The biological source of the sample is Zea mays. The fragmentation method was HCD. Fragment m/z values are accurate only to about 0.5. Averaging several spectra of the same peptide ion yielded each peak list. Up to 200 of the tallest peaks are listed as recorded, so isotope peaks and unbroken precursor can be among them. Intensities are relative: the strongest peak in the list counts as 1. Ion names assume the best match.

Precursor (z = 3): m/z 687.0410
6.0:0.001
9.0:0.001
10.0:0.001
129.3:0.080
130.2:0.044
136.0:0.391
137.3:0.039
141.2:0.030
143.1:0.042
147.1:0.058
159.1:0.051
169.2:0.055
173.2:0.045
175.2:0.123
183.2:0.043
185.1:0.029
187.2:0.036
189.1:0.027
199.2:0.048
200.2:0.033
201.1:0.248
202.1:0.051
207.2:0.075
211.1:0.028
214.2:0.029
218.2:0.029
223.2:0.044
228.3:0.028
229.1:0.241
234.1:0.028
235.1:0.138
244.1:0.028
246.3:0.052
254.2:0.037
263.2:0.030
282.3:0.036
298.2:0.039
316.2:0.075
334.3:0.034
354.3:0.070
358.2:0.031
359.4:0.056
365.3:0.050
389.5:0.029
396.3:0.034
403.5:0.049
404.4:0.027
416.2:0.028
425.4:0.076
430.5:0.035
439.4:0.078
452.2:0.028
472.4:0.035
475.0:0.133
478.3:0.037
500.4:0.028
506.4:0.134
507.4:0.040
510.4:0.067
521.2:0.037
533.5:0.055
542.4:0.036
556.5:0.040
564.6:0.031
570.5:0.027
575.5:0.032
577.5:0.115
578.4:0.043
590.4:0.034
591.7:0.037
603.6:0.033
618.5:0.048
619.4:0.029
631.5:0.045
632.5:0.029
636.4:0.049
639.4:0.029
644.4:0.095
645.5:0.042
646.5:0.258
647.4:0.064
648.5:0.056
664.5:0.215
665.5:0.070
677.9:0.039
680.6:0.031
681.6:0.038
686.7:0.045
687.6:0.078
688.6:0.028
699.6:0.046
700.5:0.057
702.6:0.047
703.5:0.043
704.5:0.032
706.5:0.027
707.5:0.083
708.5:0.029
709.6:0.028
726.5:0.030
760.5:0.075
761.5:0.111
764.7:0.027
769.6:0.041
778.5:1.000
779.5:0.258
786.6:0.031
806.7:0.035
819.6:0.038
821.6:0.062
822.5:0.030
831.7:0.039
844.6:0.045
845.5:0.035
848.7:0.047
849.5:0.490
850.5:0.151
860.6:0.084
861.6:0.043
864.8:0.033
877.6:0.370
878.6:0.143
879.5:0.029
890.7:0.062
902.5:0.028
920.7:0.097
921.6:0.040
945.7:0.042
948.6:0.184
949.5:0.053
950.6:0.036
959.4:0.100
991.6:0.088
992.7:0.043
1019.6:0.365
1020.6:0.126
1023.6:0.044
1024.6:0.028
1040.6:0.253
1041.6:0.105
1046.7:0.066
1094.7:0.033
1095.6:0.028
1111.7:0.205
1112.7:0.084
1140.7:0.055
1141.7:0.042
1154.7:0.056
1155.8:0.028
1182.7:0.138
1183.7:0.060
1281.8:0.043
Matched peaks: y1 +R at 175.2, y2 +A at 246.3, y3 +L at 359.4, y4 +F at 506.4, y5 +A at 577.5, y6 +S at 664.5, y8 +VN at 877.6, y9 +Y at 1040.6, y10 +A at 1111.7, y18^2+ at 959.4, b2 +AA at 143.1, b4 +PR at 396.3, b9 at 849.5, b10 +V at 948.6, b10^2+ at 475.0, b11 +A at 1019.6, b12 +Y at 1182.7, y2-NH3 at 229.1, y8-NH3 at 860.6, a10 at 920.7, a11 at 991.6, b7-NH3 or y6-H2O at 646.5, b8-NH3 or y7-NH3 at 761.5, y7 or b8 at 778.5, immonium Y at 136.0, y4 iso1 at 507.4, y5 iso1 at 578.4, y6 iso1 at 665.5, b9 iso1 at 850.5, y8-NH3 iso1 at 861.6, y8 iso1 at 878.6, b10 iso1 at 949.5, b11 iso1 at 1020.6, y9 iso1 at 1041.6, y10 iso1 at 1112.7, b12 iso1 at 1183.7
Candidates:
- AAPRPLGN[Deamidated]AVAYVNSAFLAR 0.99
Modified residues: deamidation on N8
Molecular formula: C93H147N27O26
Monoisotopic mass: 2058.1011 Da
Matched intensity: 54%
Backbone bonds with an ion: 12 of 19